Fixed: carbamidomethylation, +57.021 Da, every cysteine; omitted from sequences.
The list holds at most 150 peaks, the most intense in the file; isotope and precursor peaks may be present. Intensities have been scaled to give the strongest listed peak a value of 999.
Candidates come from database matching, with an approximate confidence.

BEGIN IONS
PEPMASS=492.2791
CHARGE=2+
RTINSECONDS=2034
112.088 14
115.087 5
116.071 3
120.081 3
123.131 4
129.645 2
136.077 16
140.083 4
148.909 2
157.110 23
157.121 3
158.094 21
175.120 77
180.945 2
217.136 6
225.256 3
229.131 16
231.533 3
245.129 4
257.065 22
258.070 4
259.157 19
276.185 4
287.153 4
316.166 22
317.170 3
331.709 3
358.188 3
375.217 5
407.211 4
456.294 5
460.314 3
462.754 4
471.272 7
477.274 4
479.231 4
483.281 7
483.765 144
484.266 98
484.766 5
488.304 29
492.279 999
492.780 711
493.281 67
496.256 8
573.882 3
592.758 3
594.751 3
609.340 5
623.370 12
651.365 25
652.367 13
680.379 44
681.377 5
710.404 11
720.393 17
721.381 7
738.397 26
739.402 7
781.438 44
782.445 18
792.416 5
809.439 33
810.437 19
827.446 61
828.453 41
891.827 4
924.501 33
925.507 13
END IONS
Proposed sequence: RFAIYSAR [very high]
Chemical formula: C45H70N14O11
Theoretical neutral mass: 982.5348 Da
Intensity explained: 94%
Precursor neutral mass: 982.544 Da
Annotated peaks: {"112.088": "imm. R-NH3", "120.081": "imm. F", "136.077": "imm. Y", "157.110": "y(1)-H2O+", "158.094": "y(1)-NH3+", "175.120": "y(1)+", "229.131": "y(2)-NH3+", "276.185": "a(2)+", "287.153": "b(2)-NH3+", "316.166": "y(3)-NH3+", "317.170": "y(3)-NH3+ 13C", "358.188": "b(3)-NH3+", "375.217": "b(3)+", "471.272": "b(4)-NH3+", "479.231": "y(4)-NH3+", "483.765": "precursor-NH3++", "484.266": "precursor-NH3++ 13C", "484.766": "precursor-NH3++ 13C2", "488.304": "b(4)+", "492.279": "precursor++", "492.780": "precursor++ 13C", "493.281": "precursor++ 13C2", "496.256": "y(4)+", "609.340": "y(5)+", "623.370": "a(5)+", "651.365": "b(5)+", "652.367": "b(5)+ 13C", "680.379": "y(6)+", "681.377": "y(6)+ 13C", "710.404": "a(6)+", "720.393": "b(6)-H2O+", "721.381": "b(6)-NH3+", "738.397": "b(6)+", "739.402": "b(6)+ 13C", "781.438": "a(7)+", "782.445": "a(7)+ 13C", "792.416": "b(7)-NH3+", "809.439": "b(7)+", "810.437": "b(7)+ 13C", "827.446": "y(7)+", "828.453": "y(7)+ 13C"}

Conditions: Sample species: Homo sapiens. The proteins underwent trypsin digestion. Fragmentation type: HCD.